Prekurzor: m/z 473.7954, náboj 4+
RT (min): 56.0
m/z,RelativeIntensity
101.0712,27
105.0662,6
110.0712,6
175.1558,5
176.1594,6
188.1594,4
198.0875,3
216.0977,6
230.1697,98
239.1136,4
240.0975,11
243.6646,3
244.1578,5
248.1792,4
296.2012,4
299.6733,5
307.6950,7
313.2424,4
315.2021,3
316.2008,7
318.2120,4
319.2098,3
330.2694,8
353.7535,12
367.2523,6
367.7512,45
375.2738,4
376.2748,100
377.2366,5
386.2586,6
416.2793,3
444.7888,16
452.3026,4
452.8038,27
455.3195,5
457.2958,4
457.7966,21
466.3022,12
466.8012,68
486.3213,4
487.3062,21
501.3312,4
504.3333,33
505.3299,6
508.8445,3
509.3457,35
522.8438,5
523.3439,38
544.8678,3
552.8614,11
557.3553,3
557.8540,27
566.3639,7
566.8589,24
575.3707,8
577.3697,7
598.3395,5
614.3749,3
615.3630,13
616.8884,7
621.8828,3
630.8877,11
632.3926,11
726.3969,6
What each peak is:
m/z 376.2748: y1+
m/z 504.3333: y2+
m/z 632.3926: y3+
m/z 377.2366: b1+
m/z 367.7512: b2++
m/z 416.2793: b3++
m/z 466.8012: b4++
m/z 523.3439: b5++
m/z 566.8589: b6++
m/z 630.8877: b7++
m/z 486.3213: y2-H2O+
m/z 487.3062: y2-NH3+
m/z 244.1578: y2-NH3++
m/z 615.3630: y3-NH3+
m/z 457.7966: b4-H2O++
m/z 557.8540: b6-H2O++
m/z 621.8828: b7-H2O++
m/z 198.0875: int. SQ-H2O
m/z 216.0977: int. SQ
m/z 455.3195: int. K[TMT6plex]P
m/z 101.0712: immonium Q
m/z 230.1697: cleaved tag
Peptide call: [TMT6plex]-FK[TMT6plex]PTLSQQQK[TMT6plex] (99%)
PTMs: a TMT 6/10/11-plex tag on the N-terminus, a TMT 6/10/11-plex tag on K2 and a TMT 6/10/11-plex tag on K10
Formula: C78[13C]12H149N18[15N]3O22
Calculated mass: 1891.1500 Da
Mass error: +1.3 ppm
Bond coverage: 9 of 9
Protein's organism: Bos taurus
Neutral mass: 1891.152 Da
Stretches of unproven order: none

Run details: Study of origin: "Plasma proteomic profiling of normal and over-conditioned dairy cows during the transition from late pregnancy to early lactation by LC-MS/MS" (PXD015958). Species: Bos taurus. Sample conditions: strain: Holstein; material: blood plasma. Digest: trypsin. Instrument used: Q Exactive Plus.